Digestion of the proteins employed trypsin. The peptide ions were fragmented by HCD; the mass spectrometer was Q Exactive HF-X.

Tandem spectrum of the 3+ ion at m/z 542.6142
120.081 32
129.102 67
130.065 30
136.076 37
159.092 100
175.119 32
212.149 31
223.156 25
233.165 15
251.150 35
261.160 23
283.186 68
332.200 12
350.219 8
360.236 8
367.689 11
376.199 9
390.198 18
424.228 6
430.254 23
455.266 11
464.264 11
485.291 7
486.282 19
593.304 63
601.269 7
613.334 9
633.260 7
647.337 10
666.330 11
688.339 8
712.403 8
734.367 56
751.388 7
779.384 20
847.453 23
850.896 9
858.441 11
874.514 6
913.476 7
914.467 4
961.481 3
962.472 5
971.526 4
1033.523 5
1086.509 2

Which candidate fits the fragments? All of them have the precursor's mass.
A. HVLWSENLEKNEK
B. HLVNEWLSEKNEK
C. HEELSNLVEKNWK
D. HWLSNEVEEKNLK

B, namely HLVNEWLSEKNEK. The number of matched b and y ions is 3 for A, 13 for B, 1 for C and 1 for D.

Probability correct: 99%
Matched peaks:
- 129.102: y1-H2O
- 159.092: immonium W
- 223.156: a2
- 251.150: b2
- 350.219: b3
- 367.689: y6^2
- 390.198: y3
- 424.228: y7^2
- 464.264: b4
- 593.304: b5
- 647.337: y5
- 688.339: y11^2
- 734.367: y6
- 751.388: a6
- 779.384: b6
- 847.453: y7
- 961.481: b8-H2O
- 962.472: b8-NH3
- 1033.523: y8